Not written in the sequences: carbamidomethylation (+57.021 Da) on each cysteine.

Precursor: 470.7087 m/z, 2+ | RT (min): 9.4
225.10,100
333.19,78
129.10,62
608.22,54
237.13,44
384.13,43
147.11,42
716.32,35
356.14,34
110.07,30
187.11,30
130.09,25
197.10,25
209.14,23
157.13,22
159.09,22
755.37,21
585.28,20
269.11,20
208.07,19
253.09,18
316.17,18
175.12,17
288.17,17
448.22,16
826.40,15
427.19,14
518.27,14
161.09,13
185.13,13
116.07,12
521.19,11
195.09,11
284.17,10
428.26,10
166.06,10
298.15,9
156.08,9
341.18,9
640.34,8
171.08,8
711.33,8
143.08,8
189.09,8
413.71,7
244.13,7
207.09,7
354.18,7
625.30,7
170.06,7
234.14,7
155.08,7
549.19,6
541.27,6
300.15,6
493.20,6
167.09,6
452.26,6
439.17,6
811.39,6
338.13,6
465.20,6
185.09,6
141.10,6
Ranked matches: {"SHMHDWK": "99%"}
Modifications: none; Elemental formula: C41H57N13O11S; Error: +0.8 ppm; Taxon: Phaffia rhodozyma; Neutral mass: 939.403 Da; Stretches of unproven order: none
Identified fragments: 147.11: y1+ | 333.19: y2+ | 448.22: y3+ | 585.28: y4+ | 716.32: y5+ | 427.19: y6++ | 225.10: b2+ | 356.14: b3+ | 493.20: b4+ | 608.22: b5+ | 129.10: y1-H2O+ | 130.09: y1-NH3+ | 316.17: y2-NH3+ | 207.09: b2-H2O+ | 338.13: b3-H2O+ | 197.10: a2+ | 465.20: a4+ | 253.09: HD internal | 269.11: HM internal | 384.13: MHD internal | 439.17: HDW internal | 521.19: HMHD internal | 110.07: Imm-H | 159.09: Imm-W

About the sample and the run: The biological material was derived from Phaffia rhodozyma. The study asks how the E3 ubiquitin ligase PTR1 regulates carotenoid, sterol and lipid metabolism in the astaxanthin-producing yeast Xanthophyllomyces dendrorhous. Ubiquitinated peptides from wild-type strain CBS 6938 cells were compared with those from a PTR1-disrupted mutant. The sample: strain: CBS 6938; genotype: wild type; material: cells; time: 12 h culture; extract: K-ε-GG ubiquitin remnant peptide enrichment. Digestion of the proteins employed trypsin. Precursors were fragmented using HCD; instrument: Q Exactive HF-X.